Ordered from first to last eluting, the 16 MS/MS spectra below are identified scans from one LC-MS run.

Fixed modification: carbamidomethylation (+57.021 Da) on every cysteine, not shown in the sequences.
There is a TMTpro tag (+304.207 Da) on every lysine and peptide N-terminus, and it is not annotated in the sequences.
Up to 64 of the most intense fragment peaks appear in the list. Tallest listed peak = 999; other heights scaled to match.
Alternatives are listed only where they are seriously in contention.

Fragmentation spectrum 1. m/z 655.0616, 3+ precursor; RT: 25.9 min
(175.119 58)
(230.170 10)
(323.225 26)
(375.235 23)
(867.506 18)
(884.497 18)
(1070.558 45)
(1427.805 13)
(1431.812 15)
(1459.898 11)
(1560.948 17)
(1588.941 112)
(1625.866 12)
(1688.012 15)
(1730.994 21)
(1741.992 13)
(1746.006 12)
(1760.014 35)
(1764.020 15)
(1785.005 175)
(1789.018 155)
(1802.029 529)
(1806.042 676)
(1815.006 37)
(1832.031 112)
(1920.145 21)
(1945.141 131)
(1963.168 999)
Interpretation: KRPGNQVAEVTR
Certainty: 90%
Elemental formula: C72[13C]14H149N23[15N]4O24
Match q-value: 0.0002
Neutral mass: 1962.163 Da
Annotated peaks:
175.12: y1
375.24: y3
1070.56: y10
1459.90: b8
1560.95: a9
1588.94: b9
1688.01: b10
1963.17: parent

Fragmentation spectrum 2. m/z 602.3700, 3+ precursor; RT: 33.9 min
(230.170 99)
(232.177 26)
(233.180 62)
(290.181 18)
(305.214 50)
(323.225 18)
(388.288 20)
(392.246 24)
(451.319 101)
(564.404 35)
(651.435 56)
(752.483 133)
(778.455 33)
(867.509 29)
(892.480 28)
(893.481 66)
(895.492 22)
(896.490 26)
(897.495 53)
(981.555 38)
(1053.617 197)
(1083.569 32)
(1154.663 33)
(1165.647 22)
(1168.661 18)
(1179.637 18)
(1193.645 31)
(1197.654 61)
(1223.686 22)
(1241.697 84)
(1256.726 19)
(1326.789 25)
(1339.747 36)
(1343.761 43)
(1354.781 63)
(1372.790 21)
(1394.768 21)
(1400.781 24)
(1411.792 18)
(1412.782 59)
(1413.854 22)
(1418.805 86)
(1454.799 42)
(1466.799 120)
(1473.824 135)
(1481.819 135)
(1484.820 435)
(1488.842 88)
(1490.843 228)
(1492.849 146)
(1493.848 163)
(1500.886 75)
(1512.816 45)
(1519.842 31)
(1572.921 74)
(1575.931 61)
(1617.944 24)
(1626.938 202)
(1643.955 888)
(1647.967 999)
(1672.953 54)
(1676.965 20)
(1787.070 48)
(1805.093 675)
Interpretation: SKNDTSLK
Certainty: 90%
Elemental formula: C60[13C]21H140N14[15N]6O24
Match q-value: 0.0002
Neutral mass: 1804.088 Da
Annotated peaks:
305.21: cleaved tag
392.25: b1
451.32: y1
564.40: y2
651.44: y3
752.48: y4
867.51: y5
981.56: y6
1053.62: b4
1154.66: b5
1223.69: b6-H2O
1241.70: b6
1326.79: a7
1354.78: b7
1413.85: y7
1805.09: parent

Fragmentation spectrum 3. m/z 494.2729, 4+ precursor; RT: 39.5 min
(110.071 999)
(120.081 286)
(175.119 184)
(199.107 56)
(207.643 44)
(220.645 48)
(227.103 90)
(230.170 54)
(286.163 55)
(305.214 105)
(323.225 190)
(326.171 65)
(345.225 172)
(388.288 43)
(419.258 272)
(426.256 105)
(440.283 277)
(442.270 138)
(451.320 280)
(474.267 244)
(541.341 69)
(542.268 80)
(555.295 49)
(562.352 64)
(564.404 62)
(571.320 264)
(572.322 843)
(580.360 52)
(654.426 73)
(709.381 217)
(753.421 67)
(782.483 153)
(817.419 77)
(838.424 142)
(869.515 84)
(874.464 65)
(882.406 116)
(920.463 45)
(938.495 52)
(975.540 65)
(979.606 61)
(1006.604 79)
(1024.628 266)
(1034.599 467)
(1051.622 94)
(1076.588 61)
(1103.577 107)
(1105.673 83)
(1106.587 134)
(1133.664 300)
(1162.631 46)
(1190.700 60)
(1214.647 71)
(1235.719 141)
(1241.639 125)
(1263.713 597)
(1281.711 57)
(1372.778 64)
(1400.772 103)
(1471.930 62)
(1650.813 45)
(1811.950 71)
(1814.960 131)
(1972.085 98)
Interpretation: HFAMEMHVVHK
Certainty: 90%
Elemental formula: C77[13C]14H142N20[15N]4O20S2
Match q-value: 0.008
Neutral mass: 1973.062 Da
Annotated peaks:
110.07: imm(H)
120.08: imm(F)
305.21: cleaved tag
442.27: b1
451.32: y1
920.46: b5

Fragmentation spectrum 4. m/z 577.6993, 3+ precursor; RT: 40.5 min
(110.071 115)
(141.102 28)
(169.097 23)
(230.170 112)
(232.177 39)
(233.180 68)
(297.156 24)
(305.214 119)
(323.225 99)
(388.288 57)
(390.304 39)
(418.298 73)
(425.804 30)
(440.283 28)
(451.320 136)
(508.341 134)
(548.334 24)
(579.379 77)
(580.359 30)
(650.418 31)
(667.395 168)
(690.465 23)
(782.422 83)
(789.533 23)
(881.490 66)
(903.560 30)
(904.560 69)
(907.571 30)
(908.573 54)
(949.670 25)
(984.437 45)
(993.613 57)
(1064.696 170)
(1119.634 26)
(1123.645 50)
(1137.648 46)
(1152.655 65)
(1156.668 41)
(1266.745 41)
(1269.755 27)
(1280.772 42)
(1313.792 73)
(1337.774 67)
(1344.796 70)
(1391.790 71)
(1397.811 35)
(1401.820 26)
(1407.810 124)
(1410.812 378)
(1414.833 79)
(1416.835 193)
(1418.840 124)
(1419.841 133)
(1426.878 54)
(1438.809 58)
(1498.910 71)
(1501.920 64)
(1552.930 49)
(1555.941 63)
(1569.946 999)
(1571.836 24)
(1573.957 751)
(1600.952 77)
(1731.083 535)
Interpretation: IKVDSEK
Certainty: 90%
Elemental formula: C59[13C]21H138N12[15N]6O22
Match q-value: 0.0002
Neutral mass: 1730.076 Da
Annotated peaks:
305.21: cleaved tag
390.30: a1
418.30: b1
425.80: b2²⁺
451.32: y1
580.36: y2
667.40: y3
782.42: y4
881.49: y5
949.67: b3
1064.70: b4
1280.77: b6
1313.79: y6
1731.08: parent

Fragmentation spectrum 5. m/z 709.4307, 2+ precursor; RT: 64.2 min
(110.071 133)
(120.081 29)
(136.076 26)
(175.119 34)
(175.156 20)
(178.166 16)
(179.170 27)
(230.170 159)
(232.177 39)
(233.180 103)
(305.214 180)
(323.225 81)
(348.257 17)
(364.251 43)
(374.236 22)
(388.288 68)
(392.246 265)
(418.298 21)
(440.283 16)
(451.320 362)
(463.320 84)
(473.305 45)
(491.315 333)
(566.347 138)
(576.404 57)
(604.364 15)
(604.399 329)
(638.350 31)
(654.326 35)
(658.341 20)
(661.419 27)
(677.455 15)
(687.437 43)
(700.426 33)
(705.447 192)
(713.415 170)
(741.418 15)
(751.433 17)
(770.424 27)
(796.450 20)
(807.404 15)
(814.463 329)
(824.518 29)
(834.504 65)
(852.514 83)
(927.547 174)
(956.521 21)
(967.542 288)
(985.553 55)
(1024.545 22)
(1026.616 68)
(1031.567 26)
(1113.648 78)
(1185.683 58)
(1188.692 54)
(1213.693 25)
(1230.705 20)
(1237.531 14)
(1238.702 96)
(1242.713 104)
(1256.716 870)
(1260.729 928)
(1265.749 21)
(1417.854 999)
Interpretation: SVITFDK
Certainty: 99%
Elemental formula: C53[13C]14H110N10[15N]4O18
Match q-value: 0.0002
Neutral mass: 1416.847 Da
Annotated peaks:
120.08: imm(F)
305.21: cleaved tag
364.25: a1
392.25: b1
451.32: y1
463.32: a2
473.31: b2-H2O
491.32: b2
566.35: y2
576.40: a3
604.40: b3
677.46: a4
687.44: b4-H2O
700.43: parent-H2O²⁺
705.45: b4
713.42: y3
796.45: y4-H2O
814.46: y4
824.52: a5
834.50: b5-H2O
852.51: b5
927.55: y5
967.54: b6
1026.62: y6
1417.85: parent

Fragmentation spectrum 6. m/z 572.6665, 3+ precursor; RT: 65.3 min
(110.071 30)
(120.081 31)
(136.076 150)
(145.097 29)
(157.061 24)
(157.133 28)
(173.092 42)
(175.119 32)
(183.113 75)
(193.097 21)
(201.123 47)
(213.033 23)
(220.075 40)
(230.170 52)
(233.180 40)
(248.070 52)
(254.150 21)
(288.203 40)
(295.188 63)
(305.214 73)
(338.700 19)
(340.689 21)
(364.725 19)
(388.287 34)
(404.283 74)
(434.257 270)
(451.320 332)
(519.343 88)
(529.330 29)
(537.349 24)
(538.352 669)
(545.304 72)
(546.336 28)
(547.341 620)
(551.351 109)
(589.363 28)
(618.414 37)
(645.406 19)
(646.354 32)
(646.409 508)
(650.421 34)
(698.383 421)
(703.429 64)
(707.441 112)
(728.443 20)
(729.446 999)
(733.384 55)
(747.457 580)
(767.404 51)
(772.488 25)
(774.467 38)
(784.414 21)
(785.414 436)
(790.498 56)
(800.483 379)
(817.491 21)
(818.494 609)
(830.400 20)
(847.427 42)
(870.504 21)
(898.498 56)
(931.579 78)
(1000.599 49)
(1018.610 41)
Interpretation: EIVTALSCSK
Certainty: 99%
Elemental formula: C62[13C]14H132N14[15N]4O23S
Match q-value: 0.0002
Neutral mass: 1714.978 Da
Annotated peaks:
145.10: int(TA-CO)
173.09: int(TA)
183.11: int(VT-H2O)
201.12: int(VT)
220.08: int(SC-CO)
248.07: int(SC)
305.21: cleaved tag
340.69: y3-H2O²⁺
434.26: b1
451.32: y1
519.34: a2
529.33: b2-H2O
538.35: y2
547.34: b2
618.41: a3
646.41: b3
698.38: y3
729.45: b4-H2O
747.46: b4
767.40: y4-H2O
785.41: y4
790.50: a5
800.48: b5-H2O
818.49: b5
898.50: y5
931.58: b6
1000.60: b7-H2O
1018.61: b7

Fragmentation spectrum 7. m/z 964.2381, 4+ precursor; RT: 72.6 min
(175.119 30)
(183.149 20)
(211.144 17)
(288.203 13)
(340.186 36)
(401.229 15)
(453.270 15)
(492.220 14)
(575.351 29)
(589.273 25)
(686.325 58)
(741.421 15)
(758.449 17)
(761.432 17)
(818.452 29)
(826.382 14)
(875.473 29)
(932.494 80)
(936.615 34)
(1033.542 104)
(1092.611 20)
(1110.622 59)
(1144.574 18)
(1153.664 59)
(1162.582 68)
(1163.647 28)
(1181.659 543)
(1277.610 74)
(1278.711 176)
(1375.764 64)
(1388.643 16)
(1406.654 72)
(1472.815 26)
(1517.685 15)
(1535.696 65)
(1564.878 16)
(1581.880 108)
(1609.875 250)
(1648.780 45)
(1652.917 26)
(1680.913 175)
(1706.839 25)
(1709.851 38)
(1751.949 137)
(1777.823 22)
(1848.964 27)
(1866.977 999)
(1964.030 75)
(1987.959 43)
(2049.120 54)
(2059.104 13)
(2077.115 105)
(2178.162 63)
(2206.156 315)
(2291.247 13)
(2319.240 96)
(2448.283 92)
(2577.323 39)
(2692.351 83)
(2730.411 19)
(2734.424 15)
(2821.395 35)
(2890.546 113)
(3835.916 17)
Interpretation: ERPAPPGTAPPPHAADPLELEEDETGGGWSTVLR
Certainty: 99%
Elemental formula: C163[13C]7H262N44[15N]2O56
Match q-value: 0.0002
Neutral mass: 3852.923 Da
Annotated peaks:
175.12: y1
183.15: int(PL-CO)
211.14: int(PL)
288.20: y2
340.19: int(PLE)
453.27: int(PLEL)
492.22: int(PHAAD)
575.35: y5
589.27: int(PPHAAD)
741.42: b4-NH3
758.45: b4
761.43: y6
818.45: y7
875.47: y8
932.49: y9
1033.54: y10
1092.61: b8-H2O
1110.62: b8
1144.57: y11-H2O
1153.66: a9
1162.58: y11
1163.65: b9-H2O
1181.66: b9
1277.61: y12
1278.71: b10
1375.76: b11
1388.64: y13-H2O
1406.65: y13
1472.82: b12
1517.69: y14-H2O
1535.70: y14
1581.88: a13
1609.88: b13
1648.78: y15
1652.92: a14
1680.91: b14
1751.95: b15
1777.82: y16
1848.96: b16-H2O
1866.98: b16
1964.03: b17
1987.96: y18
2049.12: a18
2059.10: b18-H2O
2077.12: b18
2178.16: a19
2206.16: b19
2291.25: a20
2319.24: b20
2448.28: b21
2577.32: b22
2692.35: b23
2821.40: b24

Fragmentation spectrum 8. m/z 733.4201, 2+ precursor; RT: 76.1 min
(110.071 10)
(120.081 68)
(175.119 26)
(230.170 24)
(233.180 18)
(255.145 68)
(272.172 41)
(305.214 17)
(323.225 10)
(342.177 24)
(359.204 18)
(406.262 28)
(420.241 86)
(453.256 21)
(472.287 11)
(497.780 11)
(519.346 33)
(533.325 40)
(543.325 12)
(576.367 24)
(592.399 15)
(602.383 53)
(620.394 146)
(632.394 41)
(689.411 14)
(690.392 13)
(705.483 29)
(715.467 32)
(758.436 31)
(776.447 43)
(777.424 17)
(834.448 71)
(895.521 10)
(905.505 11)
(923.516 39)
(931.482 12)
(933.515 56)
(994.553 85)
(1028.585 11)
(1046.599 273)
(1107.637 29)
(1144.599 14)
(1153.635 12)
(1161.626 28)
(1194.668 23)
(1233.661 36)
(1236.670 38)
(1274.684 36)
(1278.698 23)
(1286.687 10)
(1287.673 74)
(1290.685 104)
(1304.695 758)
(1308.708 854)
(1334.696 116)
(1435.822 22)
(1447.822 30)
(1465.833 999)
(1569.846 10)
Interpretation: DLVGSFALSPR
Certainty: 99%
Elemental formula: C60[13C]7H109N15[15N]2O19
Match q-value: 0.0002
Neutral mass: 1464.826 Da
Annotated peaks:
120.08: imm(F)
175.12: y1
255.15: y2-NH3
272.17: y2
305.21: cleaved tag
342.18: y3-NH3
359.20: y3
420.24: b1
472.29: y4
533.33: b2
543.33: y5
632.39: b3
689.41: b4
690.39: y6
758.44: b5-H2O
776.45: b5
777.42: y7
834.45: y8
895.52: a6
905.51: b6-H2O
923.52: b6
933.52: y9
994.55: b7
1028.59: y10-H2O
1046.60: y10
1107.64: b8
1194.67: b9
1465.83: parent

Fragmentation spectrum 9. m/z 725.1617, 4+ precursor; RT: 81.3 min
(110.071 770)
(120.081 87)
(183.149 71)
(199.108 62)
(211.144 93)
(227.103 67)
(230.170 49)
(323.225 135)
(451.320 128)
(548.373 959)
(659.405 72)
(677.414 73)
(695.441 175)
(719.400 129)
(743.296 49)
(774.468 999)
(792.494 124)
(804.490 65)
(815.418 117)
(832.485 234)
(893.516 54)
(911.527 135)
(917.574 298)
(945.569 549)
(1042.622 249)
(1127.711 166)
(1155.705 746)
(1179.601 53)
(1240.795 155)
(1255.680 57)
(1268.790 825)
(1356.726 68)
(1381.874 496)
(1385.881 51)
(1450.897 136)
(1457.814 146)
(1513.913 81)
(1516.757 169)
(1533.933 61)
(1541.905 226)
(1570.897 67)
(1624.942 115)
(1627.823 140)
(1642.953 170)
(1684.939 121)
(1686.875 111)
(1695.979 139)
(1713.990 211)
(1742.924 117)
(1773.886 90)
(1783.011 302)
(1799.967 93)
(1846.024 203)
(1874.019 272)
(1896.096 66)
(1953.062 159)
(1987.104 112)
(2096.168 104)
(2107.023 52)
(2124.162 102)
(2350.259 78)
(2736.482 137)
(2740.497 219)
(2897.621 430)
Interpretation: REELIPLILCTACLHPEPK
Certainty: 99%
Elemental formula: C117[13C]14H219N29[15N]4O35S2
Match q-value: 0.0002
Neutral mass: 2896.618 Da
Annotated peaks:
110.07: imm(H)
183.15: int(IP-CO)
199.11: int(PE-CO)
211.14: int(IP)
227.10: int(PE)
451.32: y1
548.37: y2
659.41: y3-H2O
677.41: y3
719.40: b3
774.47: y4
804.49: a4
815.42: y11²⁺
832.49: b4
893.52: y5-H2O
911.53: y5
917.57: a5
945.57: b5
1042.62: b6
1127.71: a7
1155.71: b7
1240.80: a8
1255.68: y8
1268.79: b8
1356.73: y9
1381.87: b9
1513.91: a10
1516.76: y10
1541.91: b10
1624.94: b11-H2O
1642.95: b11
1695.98: b12-H2O
1713.99: b12
1742.92: y12
1846.02: a13
1874.02: b13
1953.06: y14
1987.10: b14
2096.17: a15
2124.16: b15
2350.26: b17
2897.62: parent

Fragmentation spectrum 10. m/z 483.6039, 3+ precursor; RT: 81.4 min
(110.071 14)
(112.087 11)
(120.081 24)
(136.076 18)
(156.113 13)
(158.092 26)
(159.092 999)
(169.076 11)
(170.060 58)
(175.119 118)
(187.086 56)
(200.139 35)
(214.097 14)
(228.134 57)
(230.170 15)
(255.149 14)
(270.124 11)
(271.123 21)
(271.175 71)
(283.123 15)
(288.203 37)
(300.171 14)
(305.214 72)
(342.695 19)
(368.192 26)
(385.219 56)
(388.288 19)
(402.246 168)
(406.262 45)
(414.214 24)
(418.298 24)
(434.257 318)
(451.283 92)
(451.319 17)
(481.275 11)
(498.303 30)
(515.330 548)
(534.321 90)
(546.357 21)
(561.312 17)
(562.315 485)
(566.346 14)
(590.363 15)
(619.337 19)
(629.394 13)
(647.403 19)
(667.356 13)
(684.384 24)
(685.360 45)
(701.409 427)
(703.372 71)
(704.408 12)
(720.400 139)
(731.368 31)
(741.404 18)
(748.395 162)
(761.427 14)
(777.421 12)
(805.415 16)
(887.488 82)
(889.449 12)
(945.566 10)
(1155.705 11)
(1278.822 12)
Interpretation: EQWWLNLR
Certainty: 99%
Elemental formula: C62[13C]7H102N16[15N]2O16
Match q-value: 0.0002
Neutral mass: 1447.790 Da
Annotated peaks:
112.09: imm(R-NH3)
158.09: y1-NH3
159.09: imm(W)
175.12: y1
200.14: int(LN-CO)
228.13: int(LN)
271.18: y2-NH3
288.20: y2
300.17: int(WL)
305.21: cleaved tag
342.70: y5-NH3²⁺
385.22: y3-NH3
402.25: y3
406.26: a1
414.21: int(WLN)
434.26: b1
498.30: y4-NH3
515.33: y4
534.32: a2
562.32: b2
684.38: y5-NH3
701.41: y5
720.40: a3
731.37: b3-NH3
748.40: b3
887.49: y6

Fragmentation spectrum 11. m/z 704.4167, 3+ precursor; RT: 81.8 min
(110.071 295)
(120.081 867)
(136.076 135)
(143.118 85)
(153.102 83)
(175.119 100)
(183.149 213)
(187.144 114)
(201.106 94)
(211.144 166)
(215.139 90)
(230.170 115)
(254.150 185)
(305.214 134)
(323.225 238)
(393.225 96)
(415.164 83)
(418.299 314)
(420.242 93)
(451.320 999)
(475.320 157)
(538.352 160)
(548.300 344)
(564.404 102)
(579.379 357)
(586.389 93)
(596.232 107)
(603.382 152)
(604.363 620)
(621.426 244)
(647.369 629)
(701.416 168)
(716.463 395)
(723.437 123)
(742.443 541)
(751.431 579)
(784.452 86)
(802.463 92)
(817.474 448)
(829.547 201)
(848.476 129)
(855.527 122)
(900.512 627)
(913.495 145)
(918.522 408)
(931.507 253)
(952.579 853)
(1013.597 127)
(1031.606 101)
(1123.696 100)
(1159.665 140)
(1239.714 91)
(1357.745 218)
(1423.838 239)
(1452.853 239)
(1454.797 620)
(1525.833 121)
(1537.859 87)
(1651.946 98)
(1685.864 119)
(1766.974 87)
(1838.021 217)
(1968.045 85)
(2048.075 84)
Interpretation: DGAVGLTLQPLYQK
Certainty: 99%
Elemental formula: C84[13C]14H161N19[15N]4O27
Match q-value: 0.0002
Neutral mass: 2110.228 Da
Annotated peaks:
136.08: imm(Y)
305.21: cleaved tag
420.24: b1
451.32: y1
548.30: b3
579.38: y2
647.37: b4
742.44: y3
817.47: b6
855.53: y4
900.51: b7-H2O
918.52: b7
952.58: y5
1013.60: b8-H2O
1031.61: b8
1159.67: b9

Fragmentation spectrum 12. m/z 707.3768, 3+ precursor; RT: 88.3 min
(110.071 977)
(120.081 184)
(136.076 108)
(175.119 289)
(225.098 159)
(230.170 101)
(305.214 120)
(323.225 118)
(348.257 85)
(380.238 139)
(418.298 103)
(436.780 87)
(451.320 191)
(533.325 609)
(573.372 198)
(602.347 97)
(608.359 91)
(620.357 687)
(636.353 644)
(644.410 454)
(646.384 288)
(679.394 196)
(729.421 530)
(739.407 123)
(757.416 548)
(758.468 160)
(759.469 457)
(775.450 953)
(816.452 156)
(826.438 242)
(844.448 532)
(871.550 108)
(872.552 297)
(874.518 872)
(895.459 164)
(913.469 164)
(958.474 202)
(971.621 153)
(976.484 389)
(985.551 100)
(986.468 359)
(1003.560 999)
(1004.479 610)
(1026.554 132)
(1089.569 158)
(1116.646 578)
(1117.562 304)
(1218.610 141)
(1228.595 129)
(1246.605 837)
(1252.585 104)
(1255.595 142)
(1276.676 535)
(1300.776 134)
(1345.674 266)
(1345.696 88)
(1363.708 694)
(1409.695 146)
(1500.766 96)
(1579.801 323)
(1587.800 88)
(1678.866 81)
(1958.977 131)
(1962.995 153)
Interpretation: LDSHSCLEVMAATLLR
Certainty: 99%
Elemental formula: C84[13C]7H155N23[15N]2O28S2
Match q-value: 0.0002
Neutral mass: 2119.109 Da
Annotated peaks:
110.07: imm(H)
175.12: y1
225.10: int(SH)
305.21: cleaved tag
418.30: b1
533.33: b2
573.37: y5
602.35: b3-H2O
620.36: b3
644.41: y6
729.42: a4
739.41: b4-H2O
757.42: b4
775.45: y7
816.45: a5
826.44: b5-H2O
844.45: b5
874.52: y8
976.48: a6
985.55: y9-H2O
986.47: b6-H2O
1003.56: y9
1004.48: b6
1089.57: a7
1116.65: y10
1117.56: b7
1218.61: a8
1228.60: b8-H2O
1246.61: b8
1276.68: y11
1345.67: b9
1345.70: y12-H2O
1363.71: y12
1500.77: y13
1587.80: y14

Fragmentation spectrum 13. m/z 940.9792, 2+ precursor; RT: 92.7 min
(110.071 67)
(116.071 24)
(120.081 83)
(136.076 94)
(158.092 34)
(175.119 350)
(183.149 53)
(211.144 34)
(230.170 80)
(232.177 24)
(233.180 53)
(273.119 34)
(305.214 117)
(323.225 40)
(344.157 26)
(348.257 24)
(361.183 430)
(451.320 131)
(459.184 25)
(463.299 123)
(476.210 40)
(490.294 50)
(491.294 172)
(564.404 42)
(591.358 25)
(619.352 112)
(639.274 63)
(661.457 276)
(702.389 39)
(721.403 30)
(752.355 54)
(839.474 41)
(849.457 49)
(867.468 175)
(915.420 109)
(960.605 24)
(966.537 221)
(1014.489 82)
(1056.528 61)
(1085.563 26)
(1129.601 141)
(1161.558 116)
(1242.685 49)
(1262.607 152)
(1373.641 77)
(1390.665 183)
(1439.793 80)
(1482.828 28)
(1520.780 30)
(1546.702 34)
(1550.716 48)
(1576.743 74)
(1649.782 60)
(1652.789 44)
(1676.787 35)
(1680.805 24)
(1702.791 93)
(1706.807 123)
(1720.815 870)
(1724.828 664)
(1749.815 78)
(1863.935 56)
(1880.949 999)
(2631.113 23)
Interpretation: WQTFVYIYDADR
Certainty: 99%
Elemental formula: C83[13C]7H126N18[15N]2O24
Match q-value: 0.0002
Neutral mass: 1879.944 Da
Annotated peaks:
120.08: imm(F)
136.08: imm(Y)
158.09: y1-NH3
175.12: y1
273.12: y2-NH3
305.21: cleaved tag
344.16: y3-NH3
361.18: y3
459.18: y4-NH3
463.30: a1
476.21: y4
491.29: b1
591.36: a2
619.35: b2
639.27: y5
702.39: b3-H2O
752.36: y6
839.47: a4
849.46: b4-H2O
867.47: b4
915.42: y7
966.54: b5
1014.49: y8
1129.60: b6
1161.56: y9
1242.69: b7
1262.61: y10
1373.64: y11-NH3
1390.67: y11
1520.78: b9
1880.95: parent

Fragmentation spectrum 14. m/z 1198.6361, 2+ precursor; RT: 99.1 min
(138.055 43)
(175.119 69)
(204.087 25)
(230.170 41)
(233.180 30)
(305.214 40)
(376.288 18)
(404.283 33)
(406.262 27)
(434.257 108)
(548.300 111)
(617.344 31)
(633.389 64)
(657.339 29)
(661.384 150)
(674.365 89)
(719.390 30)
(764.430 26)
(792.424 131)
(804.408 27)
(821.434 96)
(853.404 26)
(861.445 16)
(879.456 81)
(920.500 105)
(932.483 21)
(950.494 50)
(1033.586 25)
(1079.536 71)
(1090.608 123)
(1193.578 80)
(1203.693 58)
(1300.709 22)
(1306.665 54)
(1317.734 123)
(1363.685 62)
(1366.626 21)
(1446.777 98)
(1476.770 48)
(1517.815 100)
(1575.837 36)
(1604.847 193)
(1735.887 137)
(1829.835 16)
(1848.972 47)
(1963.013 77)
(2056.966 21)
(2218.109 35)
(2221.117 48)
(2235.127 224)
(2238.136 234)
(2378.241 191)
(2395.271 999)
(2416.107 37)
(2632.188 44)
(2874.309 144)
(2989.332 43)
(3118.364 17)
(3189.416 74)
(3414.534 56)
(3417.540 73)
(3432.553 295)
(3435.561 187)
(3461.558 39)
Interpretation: ENLMSAENLGIVFGPTLMR
Certainty: 99%
Elemental formula: C99[13C]7H175N25[15N]2O31S2
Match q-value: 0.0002
Neutral mass: 2395.258 Da
Annotated peaks:
175.12: y1
305.21: cleaved tag
406.26: a1
434.26: b1
548.30: b2
617.34: y5
633.39: a3
657.34: y6-NH3
661.38: b3
674.37: y6
764.43: a4
792.42: b4
804.41: y7-NH3
821.43: y7
861.45: b5-H2O
879.46: b5
920.50: y8
932.48: b6-H2O
950.49: b6
1033.59: y9
1079.54: b7
1090.61: y10
1193.58: b8
1203.69: y11
1300.71: y12-NH3
1306.67: b9
1317.73: y12
1363.69: b10
1446.78: y13
1476.77: b11
1517.82: y14
1575.84: b12
1604.85: y15
1735.89: y16
1848.97: y17
1963.01: y18

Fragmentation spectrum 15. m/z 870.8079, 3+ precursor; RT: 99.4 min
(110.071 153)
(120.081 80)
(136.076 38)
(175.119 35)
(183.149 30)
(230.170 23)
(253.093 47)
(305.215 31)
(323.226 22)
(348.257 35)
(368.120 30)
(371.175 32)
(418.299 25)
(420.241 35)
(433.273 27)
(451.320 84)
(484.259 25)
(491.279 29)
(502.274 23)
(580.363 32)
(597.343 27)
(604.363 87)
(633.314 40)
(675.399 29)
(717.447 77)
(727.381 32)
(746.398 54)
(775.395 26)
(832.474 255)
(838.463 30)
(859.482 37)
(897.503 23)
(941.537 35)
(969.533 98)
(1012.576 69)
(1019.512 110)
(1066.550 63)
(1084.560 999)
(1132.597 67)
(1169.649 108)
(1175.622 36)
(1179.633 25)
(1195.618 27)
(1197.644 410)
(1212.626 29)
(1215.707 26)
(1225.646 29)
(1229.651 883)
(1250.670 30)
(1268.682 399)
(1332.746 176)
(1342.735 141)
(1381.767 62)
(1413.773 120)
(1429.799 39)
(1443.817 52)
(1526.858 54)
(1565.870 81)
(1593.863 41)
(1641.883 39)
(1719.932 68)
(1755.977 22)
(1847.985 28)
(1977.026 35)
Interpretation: DALLDHDLALPLCLLMAQQR
Certainty: 99%
Elemental formula: C108[13C]7H193N29[15N]2O33S2
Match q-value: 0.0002
Neutral mass: 2609.402 Da
Annotated peaks:
110.07: imm(H)
175.12: y1
253.09: int(DH)
305.22: cleaved tag
368.12: int(DHD)
371.18: int(PLC)
420.24: b1
484.26: int(LPLC)
491.28: b2
502.27: y4
597.34: int(PLCLL)
604.36: b3
633.31: y5
717.45: b4
746.40: y6
832.47: b5
859.48: y7
941.54: a6
969.53: b6
1019.51: y8
1066.55: b7-H2O
1084.56: b7
1132.60: y9
1169.65: a8
1179.63: b8-H2O
1197.64: b8
1212.63: y10-NH3
1229.65: y10
1250.67: b9-H2O
1268.68: b9
1342.74: y11
1381.77: b10
1413.77: y12
1526.86: y13
1641.88: y14

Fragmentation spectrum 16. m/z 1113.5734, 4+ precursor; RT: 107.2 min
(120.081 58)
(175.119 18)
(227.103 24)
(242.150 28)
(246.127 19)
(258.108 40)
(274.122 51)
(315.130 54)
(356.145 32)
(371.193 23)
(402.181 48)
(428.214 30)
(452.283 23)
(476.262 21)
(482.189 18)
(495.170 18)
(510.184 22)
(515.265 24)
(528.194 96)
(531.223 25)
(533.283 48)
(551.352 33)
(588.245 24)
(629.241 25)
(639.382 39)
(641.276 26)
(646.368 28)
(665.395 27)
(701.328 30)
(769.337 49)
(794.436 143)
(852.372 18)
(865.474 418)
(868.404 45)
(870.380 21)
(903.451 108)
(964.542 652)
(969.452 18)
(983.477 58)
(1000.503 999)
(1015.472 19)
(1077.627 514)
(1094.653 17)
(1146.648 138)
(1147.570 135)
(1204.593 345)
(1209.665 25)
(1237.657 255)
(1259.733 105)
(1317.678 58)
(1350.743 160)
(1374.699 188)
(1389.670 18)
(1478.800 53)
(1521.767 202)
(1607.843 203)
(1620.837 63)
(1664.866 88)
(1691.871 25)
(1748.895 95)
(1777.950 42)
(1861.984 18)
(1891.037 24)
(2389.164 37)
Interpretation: FVNEAVLCLQEGILATPEEGDIGAVFGLGFPPCLGGPFR
Certainty: 99%
Elemental formula: C197[13C]7H313N47[15N]2O58S2
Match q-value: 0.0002
Neutral mass: 4450.264 Da
Annotated peaks:
120.08: imm(F)
175.12: y1
227.10: int(PE)
242.15: int(LQ)
246.13: int(LC-CO)
258.11: int(QE)
274.12: int(LC)
315.13: int(NEA)
356.15: int(PEE)
371.19: int(LQE)
402.18: int(CLQ)
428.21: int(LQEG)
452.28: b1
476.26: y4
515.27: int(LCLQ)
528.19: int(PEEGD)
531.22: int(CLQE)
533.28: y5
551.35: b2
641.28: int(PEEGDI)
646.37: y6
665.40: b3
794.44: b4
865.47: b5
903.45: y8
964.54: b6
983.48: y9-NH3
1000.50: y9
1077.63: b7
1147.57: y10
1204.59: y11
1209.67: a8
1237.66: b8
1317.68: y12
1350.74: b9
1374.70: y13
1478.80: b10
1521.77: y14
1607.84: b11
1620.84: y15
1664.87: b12
1691.87: y16
1748.90: y17
1777.95: b13
1861.98: y18
1891.04: b14
2389.16: y23

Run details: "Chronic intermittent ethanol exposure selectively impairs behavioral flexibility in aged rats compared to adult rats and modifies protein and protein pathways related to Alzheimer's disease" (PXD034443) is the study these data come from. Organism: Rattus norvegicus. Sample conditions: material: hippocampus; time: aged (70 weeks old at start); tmt mix: ethanol gavage and water gavage rats; fraction: 11. Proteolysis: trypsin. MS used: Q Exactive HF.